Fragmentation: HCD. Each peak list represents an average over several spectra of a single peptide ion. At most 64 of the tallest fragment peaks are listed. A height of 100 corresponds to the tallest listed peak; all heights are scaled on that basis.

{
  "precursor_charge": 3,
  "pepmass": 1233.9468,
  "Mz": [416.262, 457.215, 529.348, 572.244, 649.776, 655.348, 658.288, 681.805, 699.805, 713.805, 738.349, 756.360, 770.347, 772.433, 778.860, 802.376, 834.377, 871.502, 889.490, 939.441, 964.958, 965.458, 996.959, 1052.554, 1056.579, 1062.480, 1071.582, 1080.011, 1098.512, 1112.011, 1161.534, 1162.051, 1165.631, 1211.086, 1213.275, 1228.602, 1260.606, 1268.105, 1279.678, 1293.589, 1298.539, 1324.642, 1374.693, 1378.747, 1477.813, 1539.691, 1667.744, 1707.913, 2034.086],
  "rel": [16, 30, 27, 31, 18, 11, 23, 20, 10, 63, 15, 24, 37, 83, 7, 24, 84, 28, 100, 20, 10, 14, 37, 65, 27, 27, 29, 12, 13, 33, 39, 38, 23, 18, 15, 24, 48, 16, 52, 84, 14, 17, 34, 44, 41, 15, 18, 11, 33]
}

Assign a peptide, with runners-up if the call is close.
RGQDDAIM(ox)EEHQIQPIDMVVVNLYPFAQTVAR - 0.99

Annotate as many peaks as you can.
457.215 = b4, 572.244 = b5, 649.776 = b11²⁺, 655.348 = internal PIDMVV, 713.805 = b12²⁺, 738.349 = b7-H2O, 756.360 = b7, 770.347 = b13²⁺, 834.377 = b14²⁺, 889.490 = y8, 939.441 = b16²⁺, 996.959 = b17²⁺, 1052.554 = y9, 1062.480 = b18²⁺, 1112.011 = b19²⁺, 1161.534 = b20²⁺, 1162.051 = b20²⁺ 13C, 1165.631 = y10, 1211.086 = b21²⁺, 1268.105 = b22²⁺, 1279.678 = y11, 1298.539 = b11, 1324.642 = b23²⁺, 1378.747 = y12, 1477.813 = y13, 1539.691 = b13, 1667.744 = b14, 1707.913 = y15

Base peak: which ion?
Ion y8 is the peak at m/z 889.490: the last 8 residues (PFAQTVAR), charge 1+.

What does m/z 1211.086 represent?
What appears at m/z 1211.086 is b21²⁺, namely the first 21 residues (RGQDDAIMEEHQIQPIDMVVV), charge 2+.

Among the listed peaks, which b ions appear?
b4, b5, b7, b11, b12, b13, b14, b16, b17, b18, b19, b20, b21, b22 and b23.

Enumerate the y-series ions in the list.
y8, y9, y10, y11, y12, y13 and y15.